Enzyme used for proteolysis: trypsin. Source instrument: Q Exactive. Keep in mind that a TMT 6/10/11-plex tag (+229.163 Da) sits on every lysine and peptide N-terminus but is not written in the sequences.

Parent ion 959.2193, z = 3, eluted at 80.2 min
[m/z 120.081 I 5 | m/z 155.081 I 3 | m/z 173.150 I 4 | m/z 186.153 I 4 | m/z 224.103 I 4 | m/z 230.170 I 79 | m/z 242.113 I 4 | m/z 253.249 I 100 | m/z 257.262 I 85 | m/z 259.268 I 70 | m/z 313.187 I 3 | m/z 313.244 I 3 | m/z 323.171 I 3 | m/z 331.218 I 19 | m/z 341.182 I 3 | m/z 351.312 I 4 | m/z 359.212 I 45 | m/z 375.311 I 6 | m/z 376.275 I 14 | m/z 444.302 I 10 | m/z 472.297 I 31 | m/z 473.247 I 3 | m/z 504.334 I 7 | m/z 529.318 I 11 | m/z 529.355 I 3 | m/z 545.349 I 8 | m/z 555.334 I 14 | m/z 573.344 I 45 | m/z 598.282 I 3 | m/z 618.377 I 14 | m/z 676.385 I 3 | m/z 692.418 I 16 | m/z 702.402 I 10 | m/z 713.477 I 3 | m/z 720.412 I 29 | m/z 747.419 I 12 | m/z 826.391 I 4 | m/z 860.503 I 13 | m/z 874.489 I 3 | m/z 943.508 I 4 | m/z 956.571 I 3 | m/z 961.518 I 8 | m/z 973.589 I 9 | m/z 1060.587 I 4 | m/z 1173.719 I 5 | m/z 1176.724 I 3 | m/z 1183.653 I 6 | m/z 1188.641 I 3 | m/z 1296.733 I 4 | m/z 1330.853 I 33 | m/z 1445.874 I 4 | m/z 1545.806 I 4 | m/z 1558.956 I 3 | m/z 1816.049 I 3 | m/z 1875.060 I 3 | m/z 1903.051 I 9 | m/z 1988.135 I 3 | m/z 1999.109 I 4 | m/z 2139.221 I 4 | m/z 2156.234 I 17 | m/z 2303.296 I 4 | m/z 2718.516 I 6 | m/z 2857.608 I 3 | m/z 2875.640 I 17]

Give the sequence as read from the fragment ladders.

A precursor at m/z 959.2193 with charge 3+ means a neutral mass of 2874.636 Da.

y series, read from the C-terminus, beginning at water plus a proton (19.018):
y1 376.275: +357.257 = K(+229.16)
y2 504.334: +128.059 = Q
y3 618.377: +114.043 = N
y4 747.419: +129.042 = E
y5 860.503: +113.084 = L/I
y6 973.589: +113.086 = L/I
y7 1330.853: +357.264 = K(+229.16)
y8 1445.874: +115.021 = D
y9 1558.956: +113.082 = L/I
y11 1816.049: +257.093 = a gap that could be E + Q
y 2156.234: +340.185 = unidentified residues
y 2303.296: +147.062 = F
Final y -> MH+: 572.35 = unidentified residues

The b series is read from the N-terminus and starts from a proton (1.007):
b1 359.212: +358.205 = E with the terminal +229.16
b2 472.297: +113.085 = L/I
b3 573.344: +101.047 = T
b4 720.412: +147.068 = F
b6 874.489: +154.077 = a gap that could be G + P
b7 961.518: +87.029 = S
b8 1060.587: +99.069 = V
b9 1188.641: +128.054 = Q
b 1545.806: +357.165 = unidentified residues
b 1903.051: +357.245 = K(+229.16)

Given the precursor mass, the b ion at 1188.641 and the y ion at 1558.956 break bonds that are 129.05 apart: E

Reading, N- to C-terminus: ELTF<154.077>SVQELDKLLENQK (unresolved stretches are given as masses). L is written for L/I.

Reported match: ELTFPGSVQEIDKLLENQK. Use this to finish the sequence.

154.077 = PG (calculated 154.074)
Peptide mass: 2874.631 Da (calculated).

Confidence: almost certain, 99%
What each peak is: imm. F at 120.081, int. PG at 155.081, int. PGS-H2O at 224.103, intact tag at 230.170, int. PGS at 242.113, a1+ at 331.218, int. PGSV at 341.182, b1+ at 359.212, y1+ at 376.275, a2+ at 444.302, b2+ at 472.297, y2+ at 504.334, a3+ at 545.349, b3-H2O+ at 555.334, b3+ at 573.344, int. PGSVQE at 598.282, y3+ at 618.377, a4+ at 692.418, b4-H2O+ at 702.402, int. KLLE at 713.477, b4+ at 720.412, y4+ at 747.419, y5+ at 860.503, b6+ at 874.489, b7-H2O+ at 943.508, b7+ at 961.518, y6+ at 973.589, b8+ at 1060.587, b9+ at 1188.641, y7+ at 1330.853, y8+ at 1445.874, b12+ at 1545.806, y9+ at 1558.956, y11+ at 1816.049, a13+ at 1875.060, b13+ at 1903.051, b14-NH3+ at 1999.109, y15-NH3+ at 2139.221, y15+ at 2156.234, y16+ at 2303.296, p+ at 2875.640